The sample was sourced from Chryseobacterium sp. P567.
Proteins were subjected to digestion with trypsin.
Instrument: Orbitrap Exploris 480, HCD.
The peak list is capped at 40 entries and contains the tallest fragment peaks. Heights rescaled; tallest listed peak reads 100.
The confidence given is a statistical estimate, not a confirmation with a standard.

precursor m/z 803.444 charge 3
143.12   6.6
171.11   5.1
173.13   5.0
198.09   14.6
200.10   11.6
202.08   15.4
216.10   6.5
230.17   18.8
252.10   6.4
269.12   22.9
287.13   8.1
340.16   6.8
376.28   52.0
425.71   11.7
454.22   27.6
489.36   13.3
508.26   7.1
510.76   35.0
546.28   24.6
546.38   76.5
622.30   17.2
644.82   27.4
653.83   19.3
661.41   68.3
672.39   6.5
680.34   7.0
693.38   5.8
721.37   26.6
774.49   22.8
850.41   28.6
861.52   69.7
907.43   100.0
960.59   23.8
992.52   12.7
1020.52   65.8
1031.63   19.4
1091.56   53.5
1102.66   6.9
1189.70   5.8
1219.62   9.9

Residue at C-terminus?
Lysine, i.e. K.

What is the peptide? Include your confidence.
[TMT6plex]-YDNVEGLAQSAAVSIN[Deamidated]GLK[TMT6plex] [secure, 99%]

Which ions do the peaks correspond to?
143.12 [int GL-CO]; 171.11 [int GL]; 198.09 [int QS-H2O]; 200.10 [int AQ]; 216.10 [int QS]; 230.17 [cleaved tag]; 269.12 [int AQS-H2O]; 287.13 [int AQS]; 376.28 [y(1)]; 489.36 [y(2)]; 508.26 [b(2)]; 546.38 [y(3)]; 622.30 [b(3)]; 661.41 [y(4)]; 693.38 [a(4)]; 721.37 [b(4)]; 774.49 [y(5)]; 850.41 [b(5)]; 861.52 [y(6)]; 907.43 [b(6)]; 960.59 [y(7)]; 992.52 [a(7)]; 1020.52 [b(7)]; 1031.63 [y(8)]; 1091.56 [b(8)]; 1102.66 [y(9)]; 1189.70 [y(10)]; 1219.62 [b(9)]

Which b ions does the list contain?
b2, b3, b4, b5, b6, b7, b8 and b9.

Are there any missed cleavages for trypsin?
No missed sites.

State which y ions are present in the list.
y1, y2, y3, y4, y5, y6, y7, y8, y9 and y10.